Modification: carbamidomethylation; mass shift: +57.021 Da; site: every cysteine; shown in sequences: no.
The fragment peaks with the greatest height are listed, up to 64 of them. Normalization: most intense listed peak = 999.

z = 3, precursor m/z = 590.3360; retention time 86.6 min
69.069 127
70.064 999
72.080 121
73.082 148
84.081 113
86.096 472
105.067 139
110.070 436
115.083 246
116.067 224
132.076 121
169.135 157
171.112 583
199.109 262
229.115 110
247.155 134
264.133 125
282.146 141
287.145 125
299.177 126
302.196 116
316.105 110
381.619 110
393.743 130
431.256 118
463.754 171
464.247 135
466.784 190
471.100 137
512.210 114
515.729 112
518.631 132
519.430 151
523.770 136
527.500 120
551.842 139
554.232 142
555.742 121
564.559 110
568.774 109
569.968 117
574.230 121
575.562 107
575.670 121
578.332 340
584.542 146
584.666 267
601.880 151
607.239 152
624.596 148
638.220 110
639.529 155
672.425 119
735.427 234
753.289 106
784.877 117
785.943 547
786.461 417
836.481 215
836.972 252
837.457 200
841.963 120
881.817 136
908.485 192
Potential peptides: none found

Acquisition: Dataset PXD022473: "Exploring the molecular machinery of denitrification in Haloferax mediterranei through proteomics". Taxonomy: Haloferax mediterranei ATCC 33500. The protease here was trypsin. Fragmentation mode: CID.